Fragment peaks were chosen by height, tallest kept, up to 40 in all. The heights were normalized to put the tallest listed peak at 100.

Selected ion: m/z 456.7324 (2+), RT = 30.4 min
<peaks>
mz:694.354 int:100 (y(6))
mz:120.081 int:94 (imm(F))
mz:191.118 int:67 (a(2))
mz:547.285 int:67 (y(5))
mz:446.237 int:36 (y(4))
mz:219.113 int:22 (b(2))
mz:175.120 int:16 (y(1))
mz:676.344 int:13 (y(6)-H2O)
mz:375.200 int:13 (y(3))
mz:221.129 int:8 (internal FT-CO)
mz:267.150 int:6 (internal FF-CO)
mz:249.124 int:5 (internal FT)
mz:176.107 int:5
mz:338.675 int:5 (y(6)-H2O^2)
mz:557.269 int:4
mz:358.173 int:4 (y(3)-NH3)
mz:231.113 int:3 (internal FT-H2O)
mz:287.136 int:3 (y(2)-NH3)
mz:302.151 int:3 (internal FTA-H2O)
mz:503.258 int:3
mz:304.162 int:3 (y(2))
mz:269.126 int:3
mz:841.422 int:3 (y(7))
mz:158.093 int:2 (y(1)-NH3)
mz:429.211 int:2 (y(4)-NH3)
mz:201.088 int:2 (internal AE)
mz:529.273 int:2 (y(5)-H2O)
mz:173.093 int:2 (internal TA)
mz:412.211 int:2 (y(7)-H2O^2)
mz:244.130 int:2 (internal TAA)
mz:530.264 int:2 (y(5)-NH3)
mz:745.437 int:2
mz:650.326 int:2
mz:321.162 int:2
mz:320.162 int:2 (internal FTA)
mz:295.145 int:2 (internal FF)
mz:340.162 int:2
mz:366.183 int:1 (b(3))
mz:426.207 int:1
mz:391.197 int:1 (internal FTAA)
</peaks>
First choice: AFFTAAER (99%)
Modifications: none
Molecular formula: C42H61N11O12
Monoisotopic mass: 911.4501 Da
Precursor mass error: +0.1 ppm
Backbone bonds with an ion: 7 of 7
Source protein: Protein kinase C and casein kinase substrate in neurons protein 3 (PACSIN3, Q9UKS6)
Location: 83-90
Organism: Homo sapiens
Measured neutral mass: 911.450 Da
Order not fixed by the main ion series: none

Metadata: Sample species: Homo sapiens. Fragmentation by HCD.